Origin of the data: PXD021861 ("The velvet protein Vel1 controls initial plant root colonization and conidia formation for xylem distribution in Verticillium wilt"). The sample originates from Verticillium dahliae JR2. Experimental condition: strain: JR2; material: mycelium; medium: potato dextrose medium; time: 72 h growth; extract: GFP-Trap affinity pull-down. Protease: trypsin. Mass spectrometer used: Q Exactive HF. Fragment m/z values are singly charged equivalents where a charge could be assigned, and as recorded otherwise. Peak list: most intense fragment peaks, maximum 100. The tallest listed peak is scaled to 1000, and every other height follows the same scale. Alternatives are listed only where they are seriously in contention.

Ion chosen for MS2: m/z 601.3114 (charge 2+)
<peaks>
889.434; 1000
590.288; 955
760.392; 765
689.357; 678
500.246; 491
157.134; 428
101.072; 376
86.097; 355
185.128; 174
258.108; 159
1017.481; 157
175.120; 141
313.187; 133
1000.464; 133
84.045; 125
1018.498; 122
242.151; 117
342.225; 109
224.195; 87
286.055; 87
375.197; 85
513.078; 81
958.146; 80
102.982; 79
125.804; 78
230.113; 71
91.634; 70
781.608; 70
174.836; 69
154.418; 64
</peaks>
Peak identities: 175.12 = y1 +R | 375.20 = y3 +AE | 590.29 = y5 +SQ | 689.36 = y6 +V | 760.39 = y7 +A | 889.43 = y8 +E | 185.13 = b2 +AL | 313.19 = b3 +Q | 1000.46 = y9-NH3 | 500.25 = y9-H2O^2+ | 157.13 = a2 | 230.11 = int(QE-CO) | 242.15 = int(LQ) | 258.11 = int(QE) | 84.05 = Imm-E-H2O | 86.10 = Imm-L/I | 101.07 = Imm-Q
Match: ALQEAVSQAER, 0.99
Mods: none; Elemental formula: C49H84N16O19; Cleavages seen: 7 of 10